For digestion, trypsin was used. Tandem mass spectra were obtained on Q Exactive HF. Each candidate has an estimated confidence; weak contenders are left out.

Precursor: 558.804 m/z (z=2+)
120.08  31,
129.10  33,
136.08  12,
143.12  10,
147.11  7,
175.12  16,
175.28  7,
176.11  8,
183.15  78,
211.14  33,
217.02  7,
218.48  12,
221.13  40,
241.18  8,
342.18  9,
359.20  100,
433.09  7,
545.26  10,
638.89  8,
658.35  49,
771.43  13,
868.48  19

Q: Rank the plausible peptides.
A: TFPIIADPSR
How sure: very strong, 99%

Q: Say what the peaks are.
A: 175.12 is y1 | 359.20 is y3 | 545.26 is y5 | 658.35 is y6 | 771.43 is y7 | 868.48 is y8 | 342.18 is y3-NH3 | 221.13 is a2 | 183.15 is int. PI-CO | 211.14 is int. PI | 120.08 is Imm-F

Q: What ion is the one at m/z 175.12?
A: The peak at m/z 175.12 is y1: the last residue (R), charge 1+.